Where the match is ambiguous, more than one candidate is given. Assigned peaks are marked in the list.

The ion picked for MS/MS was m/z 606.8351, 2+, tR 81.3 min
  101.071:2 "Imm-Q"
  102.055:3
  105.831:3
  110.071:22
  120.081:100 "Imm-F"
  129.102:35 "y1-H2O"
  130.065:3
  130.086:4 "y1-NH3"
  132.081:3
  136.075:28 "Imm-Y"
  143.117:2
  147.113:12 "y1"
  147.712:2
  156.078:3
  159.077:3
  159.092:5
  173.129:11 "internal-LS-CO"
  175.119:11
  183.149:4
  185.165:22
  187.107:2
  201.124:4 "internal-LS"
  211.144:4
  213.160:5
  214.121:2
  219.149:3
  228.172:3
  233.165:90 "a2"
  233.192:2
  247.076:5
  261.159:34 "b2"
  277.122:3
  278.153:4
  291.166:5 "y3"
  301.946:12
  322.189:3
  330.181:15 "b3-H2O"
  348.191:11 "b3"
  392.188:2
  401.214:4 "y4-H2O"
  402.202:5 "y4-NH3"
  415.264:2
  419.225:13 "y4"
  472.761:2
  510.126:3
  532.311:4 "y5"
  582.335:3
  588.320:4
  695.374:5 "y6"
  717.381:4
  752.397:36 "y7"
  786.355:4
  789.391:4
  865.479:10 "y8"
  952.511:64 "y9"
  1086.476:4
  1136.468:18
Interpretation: FLSLGYIQGSK, probability 0.99
Theoretical neutral mass: 1211.6550 Da; Precursor mass error: +0.5 ppm; Bond coverage: 8 of 10; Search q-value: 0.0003

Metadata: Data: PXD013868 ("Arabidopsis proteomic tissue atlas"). The analysed material came from Arabidopsis thaliana. Protease for the digest: trypsin. Data were collected with HCD fragmentation on Q Exactive HF.